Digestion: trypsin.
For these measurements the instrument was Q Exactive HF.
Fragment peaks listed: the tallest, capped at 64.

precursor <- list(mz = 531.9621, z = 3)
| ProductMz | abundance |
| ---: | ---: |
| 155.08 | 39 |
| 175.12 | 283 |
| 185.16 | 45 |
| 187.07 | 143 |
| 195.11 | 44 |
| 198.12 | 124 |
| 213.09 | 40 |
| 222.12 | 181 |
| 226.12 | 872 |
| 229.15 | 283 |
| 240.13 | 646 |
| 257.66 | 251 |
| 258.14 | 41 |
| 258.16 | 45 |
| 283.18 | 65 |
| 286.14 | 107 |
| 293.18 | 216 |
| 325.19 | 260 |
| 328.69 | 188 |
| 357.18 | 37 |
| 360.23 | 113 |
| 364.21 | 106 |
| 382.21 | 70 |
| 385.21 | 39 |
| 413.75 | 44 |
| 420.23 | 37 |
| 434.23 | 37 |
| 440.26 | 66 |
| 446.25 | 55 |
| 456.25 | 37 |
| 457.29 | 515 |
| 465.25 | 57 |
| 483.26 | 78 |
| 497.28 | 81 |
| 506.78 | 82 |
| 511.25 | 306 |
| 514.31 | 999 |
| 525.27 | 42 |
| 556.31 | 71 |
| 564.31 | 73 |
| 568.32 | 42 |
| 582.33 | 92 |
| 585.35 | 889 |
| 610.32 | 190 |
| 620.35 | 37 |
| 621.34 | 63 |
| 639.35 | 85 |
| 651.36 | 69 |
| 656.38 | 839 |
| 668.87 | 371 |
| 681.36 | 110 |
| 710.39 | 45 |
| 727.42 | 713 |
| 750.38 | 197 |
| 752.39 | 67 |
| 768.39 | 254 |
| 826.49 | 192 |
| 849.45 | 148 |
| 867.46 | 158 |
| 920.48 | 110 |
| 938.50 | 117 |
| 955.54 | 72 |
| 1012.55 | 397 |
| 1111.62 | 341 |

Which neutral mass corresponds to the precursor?
That works out to 1592.864 Da: (m/z − 1.00728) × 3.

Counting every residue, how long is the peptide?
16 residues in total.

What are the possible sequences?
#1 EKPQVGEVAAAGPGKR: 99%

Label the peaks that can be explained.
y5 514.31
y6 585.35
internal PQ 226.12
y7 656.38
y8 727.42
b2-H2O 240.13
y4 457.29
y11 1012.55
y14++ 668.87
y12 1111.62
internal PQVGE 511.25
y1 175.12
y4++ 229.15
internal PQV 325.19
b7 768.39
y5++ 257.66
y6++ 293.18
b7-H2O 750.38
y9 826.49
internal PQVGEV 610.32
y7++ 328.69
b8 867.46
b8-H2O 849.45
internal GE 187.07
internal PQ-CO 198.12
b9 938.50
y3 360.23
b9-H2O 920.48
internal VGE 286.14
y8++ 364.21
b5 582.33
b6 639.35
y11++ 506.78
y5-NH3 497.28
b4 483.26
b5-H2O 564.31
y10 955.54
y12++ 556.31
internal PQVG 382.21
y4-NH3 440.26
internal PGK 283.18
b6-H2O 621.34
b4-H2O 465.25
y14+++ 446.25
y9++ 413.75
y6-NH3 568.32
b2 258.14
internal GP 155.08
internal VGEV 385.21
internal GEVA 357.18
b8++ 434.23
y13++ 620.35